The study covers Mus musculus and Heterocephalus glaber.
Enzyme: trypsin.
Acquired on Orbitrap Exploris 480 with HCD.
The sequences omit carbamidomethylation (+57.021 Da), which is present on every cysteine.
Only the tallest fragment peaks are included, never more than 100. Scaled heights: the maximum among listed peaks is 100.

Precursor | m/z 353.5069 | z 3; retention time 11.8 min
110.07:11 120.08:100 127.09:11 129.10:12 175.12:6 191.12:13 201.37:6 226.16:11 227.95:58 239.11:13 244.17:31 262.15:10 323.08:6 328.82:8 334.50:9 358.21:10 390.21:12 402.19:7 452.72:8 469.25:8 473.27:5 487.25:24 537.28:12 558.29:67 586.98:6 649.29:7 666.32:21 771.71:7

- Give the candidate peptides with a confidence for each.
  GPTHEFQSR 0.99

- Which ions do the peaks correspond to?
  175.12 -> y1, 262.15 -> y2, 390.21 -> y3, 537.28 -> y4, 666.32 -> y5, 402.19 -> y6++, 452.72 -> y7++, 334.50 -> y8+++, 127.09 -> a2, 239.11 -> int TH, 110.07 -> Imm-H, 120.08 -> Imm-F